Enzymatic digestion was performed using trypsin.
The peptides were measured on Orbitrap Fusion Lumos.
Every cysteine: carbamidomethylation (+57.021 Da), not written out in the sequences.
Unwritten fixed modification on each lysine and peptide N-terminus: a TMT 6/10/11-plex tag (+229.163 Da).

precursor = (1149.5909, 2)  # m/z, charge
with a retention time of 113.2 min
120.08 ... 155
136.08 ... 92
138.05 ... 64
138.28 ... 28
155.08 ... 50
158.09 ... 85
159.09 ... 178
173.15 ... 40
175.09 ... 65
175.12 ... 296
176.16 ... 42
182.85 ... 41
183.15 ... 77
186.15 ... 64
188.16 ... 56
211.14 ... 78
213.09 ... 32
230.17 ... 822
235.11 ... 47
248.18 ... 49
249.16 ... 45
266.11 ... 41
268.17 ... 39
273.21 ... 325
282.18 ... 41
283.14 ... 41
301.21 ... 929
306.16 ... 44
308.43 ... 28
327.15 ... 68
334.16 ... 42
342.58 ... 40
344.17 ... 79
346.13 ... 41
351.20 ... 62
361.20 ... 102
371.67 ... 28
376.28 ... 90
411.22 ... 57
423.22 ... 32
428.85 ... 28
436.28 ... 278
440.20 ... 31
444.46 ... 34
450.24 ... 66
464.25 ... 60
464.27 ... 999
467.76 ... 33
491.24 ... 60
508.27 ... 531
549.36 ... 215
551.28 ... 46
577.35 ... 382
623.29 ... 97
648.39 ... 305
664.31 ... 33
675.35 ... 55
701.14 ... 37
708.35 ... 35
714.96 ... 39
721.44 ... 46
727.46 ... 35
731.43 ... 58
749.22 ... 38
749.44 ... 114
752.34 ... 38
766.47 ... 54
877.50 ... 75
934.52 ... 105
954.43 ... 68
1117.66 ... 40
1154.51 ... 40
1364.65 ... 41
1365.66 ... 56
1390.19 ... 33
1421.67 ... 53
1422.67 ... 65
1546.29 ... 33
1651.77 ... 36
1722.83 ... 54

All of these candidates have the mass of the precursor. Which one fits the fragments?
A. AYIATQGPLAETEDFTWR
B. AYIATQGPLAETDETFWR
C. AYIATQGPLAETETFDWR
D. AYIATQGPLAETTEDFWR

The peptide is AYIATQGPLAETTEDFWR (D).

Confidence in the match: 99%
Matched peaks:
175.12,y1 +R
361.20,y2 +W
508.27,y3 +F
623.29,y4 +D
752.34,y5 +E
954.43,y7 +TT
1154.51,y9 +AE
1364.65,y11 +PL
1421.67,y12 +G
301.21,b1 +A
464.27,b2 +Y
577.35,b3 +I
648.39,b4 +A
749.44,b5 +T
877.50,b6 +Q
934.52,b7 +G
158.09,y1-NH3
344.17,y2-NH3
491.24,y3-NH3
731.43,b5-H2O
273.21,a1
436.28,a2
549.36,a3
721.44,a5
155.08,int GP
183.15,int PL-CO
211.14,int PL
268.17,int GPL
282.18,int PLA
283.14,int QGP
306.16,int FW-CO
334.16,int FW
346.13,int TED
411.22,int PLAE
120.08,imm. F
136.08,imm. Y
159.09,imm. W
230.17,tag ion
1365.66,y11 M+1
1422.67,y12 M+1